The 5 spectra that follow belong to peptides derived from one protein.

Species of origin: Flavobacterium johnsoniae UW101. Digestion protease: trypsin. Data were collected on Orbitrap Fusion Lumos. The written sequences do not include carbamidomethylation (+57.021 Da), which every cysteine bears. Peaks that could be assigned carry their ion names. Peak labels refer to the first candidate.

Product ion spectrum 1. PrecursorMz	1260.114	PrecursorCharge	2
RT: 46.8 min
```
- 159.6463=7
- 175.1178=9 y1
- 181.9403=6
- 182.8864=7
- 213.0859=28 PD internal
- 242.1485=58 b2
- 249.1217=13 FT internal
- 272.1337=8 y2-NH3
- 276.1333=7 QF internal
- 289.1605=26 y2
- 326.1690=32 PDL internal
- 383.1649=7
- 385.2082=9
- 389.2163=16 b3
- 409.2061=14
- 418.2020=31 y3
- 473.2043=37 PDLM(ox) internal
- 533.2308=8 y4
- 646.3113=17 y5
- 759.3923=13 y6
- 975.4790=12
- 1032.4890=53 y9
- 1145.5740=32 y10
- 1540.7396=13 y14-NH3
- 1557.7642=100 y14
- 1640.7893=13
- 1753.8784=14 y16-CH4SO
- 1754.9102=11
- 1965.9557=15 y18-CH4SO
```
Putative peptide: IQFTPDLM(ox)PSDILGSEILDENR
Chance of being right: 0.99

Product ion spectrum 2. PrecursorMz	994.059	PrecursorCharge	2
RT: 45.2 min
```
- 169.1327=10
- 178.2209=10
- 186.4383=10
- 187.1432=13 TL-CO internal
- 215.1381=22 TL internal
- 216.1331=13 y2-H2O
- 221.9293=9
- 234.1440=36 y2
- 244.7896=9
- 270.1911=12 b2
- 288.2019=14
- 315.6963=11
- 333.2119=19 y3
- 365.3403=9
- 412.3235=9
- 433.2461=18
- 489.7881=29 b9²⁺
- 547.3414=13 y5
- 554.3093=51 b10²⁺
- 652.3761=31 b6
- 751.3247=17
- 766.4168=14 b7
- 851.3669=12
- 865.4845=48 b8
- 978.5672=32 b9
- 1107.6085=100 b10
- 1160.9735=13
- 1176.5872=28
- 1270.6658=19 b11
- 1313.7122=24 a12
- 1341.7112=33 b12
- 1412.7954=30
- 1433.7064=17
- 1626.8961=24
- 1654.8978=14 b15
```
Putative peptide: RIPVADNVIEYAVTLVSK
Chance of being right: 0.99

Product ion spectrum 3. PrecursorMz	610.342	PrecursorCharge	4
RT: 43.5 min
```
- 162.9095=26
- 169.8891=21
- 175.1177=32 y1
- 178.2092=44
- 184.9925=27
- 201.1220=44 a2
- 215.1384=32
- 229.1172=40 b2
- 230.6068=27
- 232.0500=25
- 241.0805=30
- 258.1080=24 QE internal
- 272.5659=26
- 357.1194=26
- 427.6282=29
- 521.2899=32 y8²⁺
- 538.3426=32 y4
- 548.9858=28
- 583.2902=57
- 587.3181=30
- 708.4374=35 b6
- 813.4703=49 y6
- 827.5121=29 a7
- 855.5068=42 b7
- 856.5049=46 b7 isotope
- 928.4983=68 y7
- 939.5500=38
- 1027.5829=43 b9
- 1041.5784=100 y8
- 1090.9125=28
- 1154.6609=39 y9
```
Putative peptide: VEIRPLFTAQEIIDFQHLIR
Chance of being right: 0.99

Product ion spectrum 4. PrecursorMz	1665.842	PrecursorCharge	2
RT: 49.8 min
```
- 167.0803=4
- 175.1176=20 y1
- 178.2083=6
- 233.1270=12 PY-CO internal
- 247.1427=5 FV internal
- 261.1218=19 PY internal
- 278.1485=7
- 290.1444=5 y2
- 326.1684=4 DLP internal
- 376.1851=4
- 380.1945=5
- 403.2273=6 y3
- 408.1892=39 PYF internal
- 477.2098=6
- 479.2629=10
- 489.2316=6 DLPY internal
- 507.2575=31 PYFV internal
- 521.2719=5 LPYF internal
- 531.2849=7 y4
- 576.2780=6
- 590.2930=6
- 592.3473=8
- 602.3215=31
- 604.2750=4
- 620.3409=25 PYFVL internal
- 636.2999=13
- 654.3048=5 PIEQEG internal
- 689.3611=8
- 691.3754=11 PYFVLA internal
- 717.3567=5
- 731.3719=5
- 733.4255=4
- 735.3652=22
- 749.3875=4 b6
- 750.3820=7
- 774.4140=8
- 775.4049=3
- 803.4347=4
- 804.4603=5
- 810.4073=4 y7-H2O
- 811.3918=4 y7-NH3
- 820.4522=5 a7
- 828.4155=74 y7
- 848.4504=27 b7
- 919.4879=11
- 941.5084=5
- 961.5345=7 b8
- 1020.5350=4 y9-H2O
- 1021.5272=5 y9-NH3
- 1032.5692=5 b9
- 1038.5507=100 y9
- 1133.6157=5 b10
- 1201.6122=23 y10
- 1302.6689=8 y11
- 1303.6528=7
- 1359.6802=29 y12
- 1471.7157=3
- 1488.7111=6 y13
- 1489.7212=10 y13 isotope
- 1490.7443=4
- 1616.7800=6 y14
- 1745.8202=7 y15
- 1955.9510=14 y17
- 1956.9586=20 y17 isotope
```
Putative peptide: LDLPYFVLATQNPIEQEGTYPLPEAQLDR
Chance of being right: 0.99

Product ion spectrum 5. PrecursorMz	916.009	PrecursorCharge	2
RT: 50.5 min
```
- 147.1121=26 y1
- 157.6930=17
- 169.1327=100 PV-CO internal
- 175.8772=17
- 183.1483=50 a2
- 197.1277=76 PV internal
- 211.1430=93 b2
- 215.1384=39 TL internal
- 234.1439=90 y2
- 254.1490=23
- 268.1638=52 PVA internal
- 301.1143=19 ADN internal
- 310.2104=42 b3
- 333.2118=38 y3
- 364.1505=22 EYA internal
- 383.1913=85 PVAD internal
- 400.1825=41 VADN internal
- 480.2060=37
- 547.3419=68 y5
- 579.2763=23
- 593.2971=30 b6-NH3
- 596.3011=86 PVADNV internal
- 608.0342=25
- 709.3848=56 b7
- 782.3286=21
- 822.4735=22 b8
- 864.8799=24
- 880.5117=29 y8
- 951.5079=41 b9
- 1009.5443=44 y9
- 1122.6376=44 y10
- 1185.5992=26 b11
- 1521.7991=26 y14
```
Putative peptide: IPVADNVIEYAVTLVSK
Chance of being right: 0.98

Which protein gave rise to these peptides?
ATPase associated with various cellular activities, AAA_3 (Fjoh_1950, A5FII6).

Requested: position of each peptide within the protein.
IQFTPDLMPSDILGSEILDENR (73-94), LDLPYFVLATQNPIEQEGTYPLPEAQLDR (142-170), VEIRPLFTAQEIIDFQHLIR (198-217), RIPVADNVIEYAVTLVSK (218-235), IPVADNVIEYAVTLVSK (219-235).

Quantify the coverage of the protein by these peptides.
Coverage: 89 of 317 residues, 28%.